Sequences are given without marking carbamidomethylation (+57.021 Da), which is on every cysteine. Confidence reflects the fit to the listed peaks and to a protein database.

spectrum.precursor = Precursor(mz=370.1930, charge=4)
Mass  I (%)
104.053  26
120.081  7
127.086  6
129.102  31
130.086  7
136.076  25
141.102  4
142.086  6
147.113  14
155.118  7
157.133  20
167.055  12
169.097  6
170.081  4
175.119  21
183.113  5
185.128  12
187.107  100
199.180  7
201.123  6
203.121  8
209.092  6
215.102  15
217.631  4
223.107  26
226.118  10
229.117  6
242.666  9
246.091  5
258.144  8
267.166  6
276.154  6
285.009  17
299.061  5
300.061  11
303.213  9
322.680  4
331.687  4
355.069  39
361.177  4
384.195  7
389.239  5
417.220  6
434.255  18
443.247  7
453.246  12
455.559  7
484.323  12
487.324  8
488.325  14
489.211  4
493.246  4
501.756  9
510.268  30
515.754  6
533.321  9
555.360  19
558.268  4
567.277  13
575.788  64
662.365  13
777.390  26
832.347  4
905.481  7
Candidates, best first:
- IDVMNKDEVMKR (confidence 99%)
Modifications: none
Calculated mass: 1476.7429 Da
Intensity explained: 37%
Bonds covered: 11 of 11
Interpreted peaks:
- imm. M, 104.053
- y1, 175.119
- a2, 201.123
- y3++, 217.631
- b2, 229.117
- y4++, 267.166
- y2, 303.213
- y5-H2O++, 322.680
- y5++, 331.687
- y9+++, 384.195
- y10+++, 417.220
- y3, 434.255
- y7++, 453.246
- y11+++, 455.559
- int MNKD, 489.211
- y8-NH3++, 501.756
- y8++, 510.268
- y4, 533.321
- y9-NH3++, 567.277
- y9++, 575.788
- y5, 662.365
- y6, 777.390
- y7, 905.481

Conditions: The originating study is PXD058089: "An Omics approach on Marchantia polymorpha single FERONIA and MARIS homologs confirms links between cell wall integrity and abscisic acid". Taxon: Marchantia polymorpha. Sample conditions: run type: fraction series; material: thallus with rhizoids; pooled conditions: Tak-1, Tak-2, Mpfer-1, Mpmri-1; extract: strong cation exchange fractionation; fraction: SCX fraction 8. Protein cleavage by trypsin. These are HCD spectra acquired on Q Exactive Plus.